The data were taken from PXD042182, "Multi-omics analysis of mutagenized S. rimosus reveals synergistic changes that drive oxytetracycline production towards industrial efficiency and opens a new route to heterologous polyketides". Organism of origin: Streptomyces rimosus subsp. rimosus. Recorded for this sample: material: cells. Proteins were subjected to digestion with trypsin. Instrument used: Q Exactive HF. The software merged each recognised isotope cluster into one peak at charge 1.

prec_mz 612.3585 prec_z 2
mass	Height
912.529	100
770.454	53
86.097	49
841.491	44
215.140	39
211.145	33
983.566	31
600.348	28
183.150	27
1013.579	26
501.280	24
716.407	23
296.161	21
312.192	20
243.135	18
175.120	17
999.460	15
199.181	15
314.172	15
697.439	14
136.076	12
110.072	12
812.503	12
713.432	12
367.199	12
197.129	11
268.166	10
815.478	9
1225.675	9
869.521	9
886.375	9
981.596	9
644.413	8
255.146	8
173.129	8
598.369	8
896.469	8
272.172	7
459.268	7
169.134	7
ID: PLTPVSAVGGGLR (99%)
PTMs: none | Elemental formula: C54H94N16O16 | Error: -0.8 ppm | Share of listed intensity explained: 39% | Bonds covered: 6 of 12 | Source protein: Prolyl oligopeptidase family protein (SRIMR7_07140, A0ABY3YV50) | Observed mass: 1222.702 Da
Identified fragments: {"86.097": "imm. L/I", "175.120": "y1", "183.150": "a2", "211.145": "b2", "312.192": "b3", "459.268": "y5", "716.407": "y8", "815.478": "y9", "912.529": "y10", "1013.579": "y11"}